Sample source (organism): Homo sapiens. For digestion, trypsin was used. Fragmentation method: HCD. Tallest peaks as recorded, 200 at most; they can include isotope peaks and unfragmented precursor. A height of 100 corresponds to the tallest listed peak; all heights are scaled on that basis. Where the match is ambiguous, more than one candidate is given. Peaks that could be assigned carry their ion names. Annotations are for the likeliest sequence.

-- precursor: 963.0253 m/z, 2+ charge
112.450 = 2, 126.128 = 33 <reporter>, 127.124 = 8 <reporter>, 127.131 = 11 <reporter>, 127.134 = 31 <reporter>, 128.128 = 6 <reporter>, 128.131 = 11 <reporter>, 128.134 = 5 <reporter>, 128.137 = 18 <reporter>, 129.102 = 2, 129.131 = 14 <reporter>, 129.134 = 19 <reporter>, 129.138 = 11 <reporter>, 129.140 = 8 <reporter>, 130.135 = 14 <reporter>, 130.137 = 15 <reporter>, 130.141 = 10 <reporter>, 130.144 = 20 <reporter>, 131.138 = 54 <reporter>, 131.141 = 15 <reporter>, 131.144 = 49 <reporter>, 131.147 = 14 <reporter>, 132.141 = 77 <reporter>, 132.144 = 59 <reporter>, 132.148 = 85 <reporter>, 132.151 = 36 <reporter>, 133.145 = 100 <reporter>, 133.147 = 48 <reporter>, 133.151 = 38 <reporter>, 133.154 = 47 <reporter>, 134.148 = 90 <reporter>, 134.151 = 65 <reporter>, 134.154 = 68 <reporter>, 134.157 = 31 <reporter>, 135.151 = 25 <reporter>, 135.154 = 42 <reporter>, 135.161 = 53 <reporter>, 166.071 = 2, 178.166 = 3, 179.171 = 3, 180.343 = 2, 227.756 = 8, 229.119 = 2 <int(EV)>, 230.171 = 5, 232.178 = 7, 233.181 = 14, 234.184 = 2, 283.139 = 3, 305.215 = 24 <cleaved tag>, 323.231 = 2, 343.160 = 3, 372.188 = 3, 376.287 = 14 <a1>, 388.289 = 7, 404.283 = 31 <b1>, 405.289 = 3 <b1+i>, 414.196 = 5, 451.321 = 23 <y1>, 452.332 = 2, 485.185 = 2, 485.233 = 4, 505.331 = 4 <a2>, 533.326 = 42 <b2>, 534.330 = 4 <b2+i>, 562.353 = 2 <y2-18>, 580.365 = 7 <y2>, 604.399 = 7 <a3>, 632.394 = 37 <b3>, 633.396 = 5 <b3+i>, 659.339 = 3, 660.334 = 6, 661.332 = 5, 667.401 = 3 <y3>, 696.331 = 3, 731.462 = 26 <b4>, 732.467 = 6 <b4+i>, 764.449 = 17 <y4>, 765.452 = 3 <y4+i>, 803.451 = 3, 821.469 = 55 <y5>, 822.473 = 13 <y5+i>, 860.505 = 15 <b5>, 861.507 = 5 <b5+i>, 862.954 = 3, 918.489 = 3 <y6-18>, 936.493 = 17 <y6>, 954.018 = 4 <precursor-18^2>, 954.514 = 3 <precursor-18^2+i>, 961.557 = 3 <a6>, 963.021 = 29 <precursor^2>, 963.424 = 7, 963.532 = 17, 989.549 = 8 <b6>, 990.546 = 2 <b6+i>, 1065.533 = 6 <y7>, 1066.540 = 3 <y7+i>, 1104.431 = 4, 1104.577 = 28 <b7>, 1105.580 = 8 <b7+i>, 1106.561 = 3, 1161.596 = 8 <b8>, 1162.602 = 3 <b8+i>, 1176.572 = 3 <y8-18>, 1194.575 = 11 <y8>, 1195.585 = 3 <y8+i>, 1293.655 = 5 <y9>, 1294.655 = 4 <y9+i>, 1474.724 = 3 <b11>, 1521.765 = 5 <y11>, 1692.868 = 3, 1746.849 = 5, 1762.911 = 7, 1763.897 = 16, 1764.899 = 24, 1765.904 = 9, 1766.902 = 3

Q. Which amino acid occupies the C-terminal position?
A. Lysine (K).

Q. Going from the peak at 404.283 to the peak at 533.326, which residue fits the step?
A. Peak-to-peak difference 129.043; matches glutamate (E), residue mass 129.043.

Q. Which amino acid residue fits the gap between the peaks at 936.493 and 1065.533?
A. The gap equals 129.040 and corresponds to glutamate (E), which has a residue mass of 129.043.

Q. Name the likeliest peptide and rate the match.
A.
- (tmtpro)-VEVVEEDGPSEK(tmtpro) (almost certain)

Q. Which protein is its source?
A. Zinc finger protein 185 (ZNF185, O15231), residues 219 to 230.

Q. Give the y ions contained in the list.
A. y1, y2, y3, y4, y5, y6, y7, y8, y9 and y11.

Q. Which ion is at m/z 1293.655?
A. That's y9 at m/z 1293.655, in other words the last 9 residues (VEEDGPSEK), charge 1+.